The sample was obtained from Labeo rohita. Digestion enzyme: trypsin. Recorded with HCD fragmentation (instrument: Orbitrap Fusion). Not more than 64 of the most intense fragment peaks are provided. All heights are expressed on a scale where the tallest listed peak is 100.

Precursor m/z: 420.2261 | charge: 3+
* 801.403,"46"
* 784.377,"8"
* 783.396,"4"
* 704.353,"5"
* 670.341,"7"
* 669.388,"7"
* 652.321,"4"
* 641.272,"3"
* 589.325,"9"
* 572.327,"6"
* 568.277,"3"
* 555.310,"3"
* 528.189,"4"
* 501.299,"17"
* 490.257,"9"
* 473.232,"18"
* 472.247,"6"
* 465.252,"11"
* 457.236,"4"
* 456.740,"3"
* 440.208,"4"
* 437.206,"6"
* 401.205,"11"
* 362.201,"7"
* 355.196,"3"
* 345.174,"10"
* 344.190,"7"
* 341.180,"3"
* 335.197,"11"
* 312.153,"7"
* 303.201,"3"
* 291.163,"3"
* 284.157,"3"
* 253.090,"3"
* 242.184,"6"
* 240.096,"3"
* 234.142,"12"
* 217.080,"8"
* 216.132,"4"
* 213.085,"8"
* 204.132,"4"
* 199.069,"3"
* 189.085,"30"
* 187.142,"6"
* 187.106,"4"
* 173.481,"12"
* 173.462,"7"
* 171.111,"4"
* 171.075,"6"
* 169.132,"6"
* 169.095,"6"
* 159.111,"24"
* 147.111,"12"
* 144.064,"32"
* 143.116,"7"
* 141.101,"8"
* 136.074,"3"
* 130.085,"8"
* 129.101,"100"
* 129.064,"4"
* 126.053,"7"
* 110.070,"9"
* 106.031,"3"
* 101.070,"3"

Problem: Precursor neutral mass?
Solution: The expression (m/z − 1.00728) × 3 evaluates to 1257.656 Da.

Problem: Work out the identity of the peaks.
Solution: imm Q (101.070) | y1-H2O (129.101) | y1-NH3 (130.085) | y1 (147.111) | a2 (189.085) | b2-H2O (199.069) | internal PD (213.085) | y2-H2O (216.132) | b2 (217.080) | y2 (234.142) | internal IK (242.184) | b3-H2O (312.153) | internal KPD (341.180) | y3-H2O (344.190) | y3-NH3 (345.174) | y3 (362.201) | y7++ (401.205) | internal PDVQ (440.208) | y8-NH3++ (456.740) | y8++ (465.252) | y4-H2O (472.247) | y4-NH3 (473.232) | y4 (490.257) | b5 (555.310) | y5 (589.325) | b6-H2O (652.321) | y6 (704.353) | y7-H2O (783.396) | y7-NH3 (784.377) | y7 (801.403)

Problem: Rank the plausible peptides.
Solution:
  DTIKPDVQQSK | 0.99

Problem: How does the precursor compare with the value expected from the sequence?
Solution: The error is 0.0 ppm relative to the theoretical m/z of 420.2261.